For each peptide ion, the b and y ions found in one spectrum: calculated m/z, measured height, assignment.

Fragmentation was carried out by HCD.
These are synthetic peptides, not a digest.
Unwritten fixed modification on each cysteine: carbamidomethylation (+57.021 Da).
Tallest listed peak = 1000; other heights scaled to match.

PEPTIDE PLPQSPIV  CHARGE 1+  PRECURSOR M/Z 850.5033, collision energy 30
    211.1441 (270) [b2]
    328.2231 (270) [y3]
    415.2551 (270) [y4]
    523.2875 (410) [b5]
    620.3402 (100) [b6]
    640.3665 (1000) [y6]
    753.4505 (100) [y7]

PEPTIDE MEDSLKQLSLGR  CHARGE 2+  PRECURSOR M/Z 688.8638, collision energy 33
    175.1190 (385) [y1]
    232.1404 (154) [y2]
    261.0904 (308) [b2]
    345.2245 (77) [y3]
    376.1173 (231) [b3]
    401.2507 (154) [y7 2+]
    432.2565 (385) [y4]
    463.1493 (231) [b4]
    501.3087 (231) [y9 2+]
    545.3406 (461) [y5]
    558.8222 (385) [y10 2+]
    623.3435 (231) [y11 2+]
    673.3992 (1000) [y6]
    801.4941 (923) [y7]
    832.3869 (77) [b7]
    914.5782 (231) [y8]
    1001.6102 (154) [y9]
    1116.6372 (385) [y10]
    1245.6797 (77) [y11]

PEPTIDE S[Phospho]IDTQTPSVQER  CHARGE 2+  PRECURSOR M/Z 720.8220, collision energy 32
    175.1190 (60) [y1]
    281.0897 (20) [b2]
    304.1616 (40) [y2]
    358.1903 (20) [y6 2+]
    396.1166 (20) [b3]
    432.2201 (100) [y3]
    497.1643 (20) [b4]
    531.2885 (30) [y4]
    618.3206 (50) [y5]
    715.3734 (1000) [y6]
    726.2706 (10) [b6]
    816.4210 (480) [y7]
    944.4796 (200) [y8]
    1045.5272 (200) [y9]
    1160.5542 (140) [y10]